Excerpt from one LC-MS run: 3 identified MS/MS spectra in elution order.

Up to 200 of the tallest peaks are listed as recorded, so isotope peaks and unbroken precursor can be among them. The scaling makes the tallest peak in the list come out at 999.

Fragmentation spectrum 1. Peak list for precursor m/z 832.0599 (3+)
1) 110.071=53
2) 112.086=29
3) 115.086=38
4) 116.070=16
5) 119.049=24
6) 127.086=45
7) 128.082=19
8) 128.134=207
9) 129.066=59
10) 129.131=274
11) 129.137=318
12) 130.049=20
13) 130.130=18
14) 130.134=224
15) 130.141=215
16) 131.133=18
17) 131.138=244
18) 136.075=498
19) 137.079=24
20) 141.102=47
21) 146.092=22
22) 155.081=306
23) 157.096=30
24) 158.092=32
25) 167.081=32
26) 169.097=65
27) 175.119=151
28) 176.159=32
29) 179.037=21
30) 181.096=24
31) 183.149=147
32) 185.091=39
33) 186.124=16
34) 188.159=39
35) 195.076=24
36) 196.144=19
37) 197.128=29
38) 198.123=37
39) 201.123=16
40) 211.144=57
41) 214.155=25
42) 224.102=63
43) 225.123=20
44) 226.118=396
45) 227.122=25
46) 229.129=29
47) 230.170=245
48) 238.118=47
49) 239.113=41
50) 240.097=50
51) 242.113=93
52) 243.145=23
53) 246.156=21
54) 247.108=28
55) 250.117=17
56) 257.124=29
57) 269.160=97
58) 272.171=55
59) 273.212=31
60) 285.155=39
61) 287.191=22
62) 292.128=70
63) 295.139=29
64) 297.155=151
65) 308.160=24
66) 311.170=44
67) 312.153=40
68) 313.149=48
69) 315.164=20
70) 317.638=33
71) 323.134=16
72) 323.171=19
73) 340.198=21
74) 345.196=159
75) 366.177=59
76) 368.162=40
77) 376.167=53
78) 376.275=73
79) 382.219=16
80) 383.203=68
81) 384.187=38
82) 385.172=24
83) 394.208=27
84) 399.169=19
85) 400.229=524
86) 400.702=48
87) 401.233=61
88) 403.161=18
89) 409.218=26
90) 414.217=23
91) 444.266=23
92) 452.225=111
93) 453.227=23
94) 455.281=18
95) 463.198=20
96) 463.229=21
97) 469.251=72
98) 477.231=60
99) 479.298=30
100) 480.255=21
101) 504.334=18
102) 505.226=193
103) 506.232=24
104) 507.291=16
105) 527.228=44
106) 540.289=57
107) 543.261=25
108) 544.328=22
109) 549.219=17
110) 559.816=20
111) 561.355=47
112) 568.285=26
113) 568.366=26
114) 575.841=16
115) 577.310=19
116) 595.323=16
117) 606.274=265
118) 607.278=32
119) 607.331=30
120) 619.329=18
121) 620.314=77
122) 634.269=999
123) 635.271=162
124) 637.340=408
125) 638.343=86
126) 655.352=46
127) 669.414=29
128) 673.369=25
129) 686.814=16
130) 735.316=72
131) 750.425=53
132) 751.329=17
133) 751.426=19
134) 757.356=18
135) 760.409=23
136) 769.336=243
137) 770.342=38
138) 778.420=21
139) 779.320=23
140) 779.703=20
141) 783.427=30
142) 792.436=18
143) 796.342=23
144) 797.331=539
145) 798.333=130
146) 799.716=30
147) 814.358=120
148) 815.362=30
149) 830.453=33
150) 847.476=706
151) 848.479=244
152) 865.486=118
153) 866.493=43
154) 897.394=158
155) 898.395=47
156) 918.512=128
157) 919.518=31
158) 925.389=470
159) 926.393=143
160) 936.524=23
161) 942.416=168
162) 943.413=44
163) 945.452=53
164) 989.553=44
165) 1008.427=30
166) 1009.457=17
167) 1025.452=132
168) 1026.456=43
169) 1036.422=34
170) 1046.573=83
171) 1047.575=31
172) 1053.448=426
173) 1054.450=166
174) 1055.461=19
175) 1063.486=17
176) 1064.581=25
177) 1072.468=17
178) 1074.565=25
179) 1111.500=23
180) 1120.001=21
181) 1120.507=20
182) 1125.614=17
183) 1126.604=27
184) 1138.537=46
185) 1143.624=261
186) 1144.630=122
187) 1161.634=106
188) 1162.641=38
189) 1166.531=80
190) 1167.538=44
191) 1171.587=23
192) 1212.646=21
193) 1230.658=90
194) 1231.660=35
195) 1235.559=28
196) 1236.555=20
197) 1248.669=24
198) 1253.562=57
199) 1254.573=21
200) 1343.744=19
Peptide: (tmt)-DC(cam)EYQQISPGAAPLPAS(ph)PGAR 99%
PTMs: a TMT 6/10/11-plex tag on the N-terminus, carbamidomethylation on C2 and phosphorylation on S17; Error: +0.7 ppm
Fragment annotation: 112.086: imm. R-NH3 | 127.086: internal PG-CO | 128.134: reporter ion | 129.066: internal GA | 129.131: reporter ion | 129.137: reporter ion | 130.130: reporter ion | 130.134: reporter ion | 130.141: reporter ion | 131.133: reporter ion | 131.138: reporter ion | 136.075: imm. Y | 137.079: imm. Y iso1 | 141.102: internal AP-CO | 155.081: internal PG | 157.096: internal SP-CO | 158.092: y1-NH3 | 167.081: internal SP-H2O | 169.097: internal AP | 175.119: y1 | 183.149: internal PL-CO | 185.091: internal SP | 201.123: internal IS | 211.144: internal PL | 224.102: internal SPG-H2O | 226.118: internal PGA | 227.122: internal PGA iso1 | 229.129: y2-NH3 | 230.170: whole tag | 242.113: internal SPG | 246.156: y2 | 257.124: internal QQ | 292.128: internal YQ | 297.155: internal PGAA | 313.149: internal SPGA | 345.196: b1 | 368.162: y7^2+ | 382.219: y4-H2O | 383.203: y4-NH3 | 394.208: internal PGAAP | 400.229: y4 | 401.233: y4 iso1 | 469.251: y5-H3PO4 | 477.231: a2 | 505.226: b2 | 506.232: b2 iso1 | 507.291: internal PGAAPL | 540.289: y6-H3PO4 | 549.219: y5-H2O | 606.274: a3 | 607.278: a3 iso1 | 634.269: b3 | 635.271: b3 iso1 | 637.340: y7-H3PO4 | 638.343: y7-H3PO4 iso1 | 735.316: y7 | 750.425: y8-H3PO4 | 751.426: y8-H3PO4 iso1 | 769.336: a4 | 770.342: a4 iso1 | 779.320: b4-H2O | 797.331: b4 | 798.333: b4 iso1 | 847.476: y9-H3PO4 | 848.479: y9-H3PO4 iso1 | 897.394: a5 | 898.395: a5 iso1 | 918.512: y10-H3PO4 | 919.518: y10-H3PO4 iso1 | 925.389: b5 | 926.393: b5 iso1 | 945.452: y9 | 989.553: y11-H3PO4 | 1025.452: a6 | 1026.456: a6 iso1 | 1036.422: b6-NH3 | 1046.573: y12-H3PO4 | 1047.575: y12-H3PO4 iso1 | 1053.448: b6 | 1054.450: b6 iso1 | 1055.461: b6 iso2 | 1138.537: a7 | 1143.624: y13-H3PO4 | 1144.630: y13-H3PO4 iso1 | 1166.531: b7 | 1167.538: b7 iso1 | 1230.658: y14-H3PO4 | 1231.660: y14-H3PO4 iso1 | 1235.559: b8-H2O | 1236.555: b8-H2O iso1 | 1253.562: b8 | 1254.573: b8 iso1 | 1343.744: y15-H3PO4

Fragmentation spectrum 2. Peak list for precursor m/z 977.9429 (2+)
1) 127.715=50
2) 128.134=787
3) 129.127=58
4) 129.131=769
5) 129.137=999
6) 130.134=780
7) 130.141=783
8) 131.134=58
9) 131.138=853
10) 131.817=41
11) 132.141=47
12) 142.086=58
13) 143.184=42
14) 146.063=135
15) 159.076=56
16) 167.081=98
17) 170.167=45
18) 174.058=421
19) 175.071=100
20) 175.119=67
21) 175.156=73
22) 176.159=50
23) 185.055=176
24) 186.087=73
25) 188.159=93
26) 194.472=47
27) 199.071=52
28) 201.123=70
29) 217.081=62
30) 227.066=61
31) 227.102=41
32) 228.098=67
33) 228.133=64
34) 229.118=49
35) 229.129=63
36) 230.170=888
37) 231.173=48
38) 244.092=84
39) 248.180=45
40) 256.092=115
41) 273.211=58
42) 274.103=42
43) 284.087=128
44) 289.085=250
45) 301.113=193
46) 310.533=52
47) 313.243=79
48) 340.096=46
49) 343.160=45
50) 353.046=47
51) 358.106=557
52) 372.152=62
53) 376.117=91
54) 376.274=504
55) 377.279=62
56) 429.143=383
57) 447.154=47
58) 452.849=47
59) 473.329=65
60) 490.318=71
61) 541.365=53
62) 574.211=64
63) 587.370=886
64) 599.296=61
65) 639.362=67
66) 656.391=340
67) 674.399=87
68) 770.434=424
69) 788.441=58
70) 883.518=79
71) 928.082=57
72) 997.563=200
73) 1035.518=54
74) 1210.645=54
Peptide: (ac)-MDSAGQDINLNS(ph)PNK(tmt) 99%
PTMs: acetylation on the N-terminus, phosphorylation on S12 and a TMT 6/10/11-plex tag on K15; Error: +0.3 ppm
Fragment annotation: 128.134: reporter ion | 129.127: reporter ion | 129.131: reporter ion | 129.137: reporter ion | 130.134: reporter ion | 130.141: reporter ion | 131.134: reporter ion | 131.138: reporter ion | 132.141: reporter ion iso1 | 146.063: a1 | 159.076: internal SA | 174.058: b1 | 186.087: internal GQ | 201.123: internal DI-CO | 228.133: internal IN | 229.118: internal DI | 230.170: whole tag | 231.173: whole tag iso1 | 244.092: internal QD | 256.092: internal DSA-H2O | 274.103: internal DSA | 289.085: b2 | 301.113: internal GQD | 343.160: internal DIN | 358.106: b3-H2O | 372.152: internal AGQD | 376.117: b3 | 376.274: y1 | 377.279: y1 iso1 | 429.143: b4-H2O | 447.154: b4 | 490.318: y2 | 587.370: y3 | 656.391: y4-H3PO4 | 770.434: y5-H3PO4 | 883.518: y6-H3PO4 | 997.563: y7-H3PO4

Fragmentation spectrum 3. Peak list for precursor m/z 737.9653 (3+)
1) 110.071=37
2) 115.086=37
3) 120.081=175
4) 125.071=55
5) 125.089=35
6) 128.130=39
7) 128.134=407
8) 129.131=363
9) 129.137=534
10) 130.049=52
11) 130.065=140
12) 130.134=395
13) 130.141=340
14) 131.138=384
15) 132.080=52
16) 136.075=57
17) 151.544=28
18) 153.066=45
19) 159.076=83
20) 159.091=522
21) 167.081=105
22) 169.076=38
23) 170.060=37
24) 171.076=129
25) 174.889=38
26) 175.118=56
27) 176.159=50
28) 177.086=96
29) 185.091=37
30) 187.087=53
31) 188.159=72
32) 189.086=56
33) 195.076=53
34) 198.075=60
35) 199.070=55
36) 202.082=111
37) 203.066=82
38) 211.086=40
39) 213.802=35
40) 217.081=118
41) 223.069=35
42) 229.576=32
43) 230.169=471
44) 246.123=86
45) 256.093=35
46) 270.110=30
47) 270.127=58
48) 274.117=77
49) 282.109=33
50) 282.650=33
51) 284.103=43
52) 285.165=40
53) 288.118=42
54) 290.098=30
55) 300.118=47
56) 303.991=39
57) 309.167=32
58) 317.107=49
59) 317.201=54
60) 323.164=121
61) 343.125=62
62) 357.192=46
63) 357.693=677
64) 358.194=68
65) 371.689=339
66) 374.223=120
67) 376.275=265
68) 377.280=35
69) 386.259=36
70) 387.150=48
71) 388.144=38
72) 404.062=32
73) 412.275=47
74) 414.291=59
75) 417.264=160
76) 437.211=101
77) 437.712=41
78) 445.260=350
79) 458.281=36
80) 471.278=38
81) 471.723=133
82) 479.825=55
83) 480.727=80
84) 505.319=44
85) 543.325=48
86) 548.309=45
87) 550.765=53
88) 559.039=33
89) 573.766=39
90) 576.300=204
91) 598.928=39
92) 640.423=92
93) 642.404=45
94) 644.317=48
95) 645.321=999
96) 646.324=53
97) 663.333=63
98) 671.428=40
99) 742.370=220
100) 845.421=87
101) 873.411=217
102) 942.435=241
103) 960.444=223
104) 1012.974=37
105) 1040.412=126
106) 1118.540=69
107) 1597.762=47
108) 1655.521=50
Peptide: (tmt)-SGAMS(ph)PMSWNSDASTSEAS 99%
PTMs: a TMT 6/10/11-plex tag on the N-terminus and phosphorylation on S5; Error: +1.8 ppm
Fragment annotation: 128.130: reporter ion | 128.134: reporter ion | 129.131: reporter ion | 129.137: reporter ion | 130.134: reporter ion | 130.141: reporter ion | 131.138: reporter ion | 159.076: y2-H2O | 159.091: imm. W | 177.086: y2 | 230.169: whole tag | 288.118: y3-H2O | 317.107: internal NSD | 317.201: b1 | 374.223: b2 | 388.144: internal NSDA | 417.264: a3 | 445.260: b3 | 548.309: a4 | 576.300: b4 | 645.321: b5-H3PO4 | 646.324: b5-H3PO4 iso1 | 742.370: b6-H3PO4 | 873.411: b7-H3PO4 | 960.444: b8-H3PO4 | 1040.412: b8-H2O

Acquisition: Sample origin: Homo sapiens. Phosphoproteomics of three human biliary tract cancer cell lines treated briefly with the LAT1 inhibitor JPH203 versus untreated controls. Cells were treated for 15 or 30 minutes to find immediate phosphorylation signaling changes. Sample conditions: material: biliary tract cancer cells; strain: KKU-055; time: 30 min; extract: Fe(III)-IMAC phosphopeptide enrichment. For digestion, trypsin was used. Instrument: Q Exactive.